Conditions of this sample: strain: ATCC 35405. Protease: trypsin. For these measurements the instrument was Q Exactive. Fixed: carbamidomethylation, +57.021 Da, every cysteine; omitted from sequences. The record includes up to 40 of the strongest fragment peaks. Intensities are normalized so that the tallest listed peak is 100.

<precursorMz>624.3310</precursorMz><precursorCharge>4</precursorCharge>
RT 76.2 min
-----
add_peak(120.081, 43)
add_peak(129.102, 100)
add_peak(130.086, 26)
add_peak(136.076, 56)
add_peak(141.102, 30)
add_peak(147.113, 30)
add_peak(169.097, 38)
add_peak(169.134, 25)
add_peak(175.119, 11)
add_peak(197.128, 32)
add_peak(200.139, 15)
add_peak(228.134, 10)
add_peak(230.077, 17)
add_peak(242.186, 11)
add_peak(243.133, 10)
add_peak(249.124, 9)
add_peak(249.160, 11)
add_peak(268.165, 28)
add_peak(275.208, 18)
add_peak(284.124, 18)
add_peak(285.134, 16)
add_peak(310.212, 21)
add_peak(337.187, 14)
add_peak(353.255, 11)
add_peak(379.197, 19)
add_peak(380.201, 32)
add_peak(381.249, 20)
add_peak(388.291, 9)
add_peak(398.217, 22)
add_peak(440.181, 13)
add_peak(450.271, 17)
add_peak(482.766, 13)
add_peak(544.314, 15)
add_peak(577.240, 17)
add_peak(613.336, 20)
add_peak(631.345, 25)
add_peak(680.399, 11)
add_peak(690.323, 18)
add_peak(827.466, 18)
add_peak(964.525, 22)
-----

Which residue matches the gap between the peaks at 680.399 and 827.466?
The match is phenylalanine (F): gap 147.067, residue mass 147.068.

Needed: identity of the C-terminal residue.
It is lysine (K).

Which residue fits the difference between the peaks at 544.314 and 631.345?
The spacing of 87.031 matches serine (S), whose residue mass is 87.032.

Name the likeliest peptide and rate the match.
APVLYSPADNLEFIHFYEIKK (prob. 99%)

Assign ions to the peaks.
{"y1-H2O": 129.102, "imm Y": 136.076, "imm F": 120.081, "b2": 169.097, "int. PV": 197.128, "y1": 147.113, "a2": 141.102, "b3": 268.165, "y1-NH3": 130.086, "int. PV-CO": 169.134, "b6": 631.345, "int. FIH": 398.217, "y7": 964.525, "int. PVL": 310.212, "b6-H2O": 613.336, "b4": 381.249, "y2": 275.208, "int. PAD": 284.124, "y6": 827.466, "int. HFYE": 577.240, "int. DN": 230.077, "int. HF": 285.134, "int. NL-CO": 200.139, "b5": 544.314, "int. FYE": 440.181, "y7²⁺": 482.766, "y5": 680.399, "a4": 353.255, "int. IK": 242.186, "int. LE": 243.133, "int. NL": 228.134, "y3": 388.291}

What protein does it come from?
Lipoprotein, putative (TDE_0421, Q73QM2), residues 113 to 133.

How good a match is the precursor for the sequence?
Expected m/z 624.3309; deviation +0.2 ppm.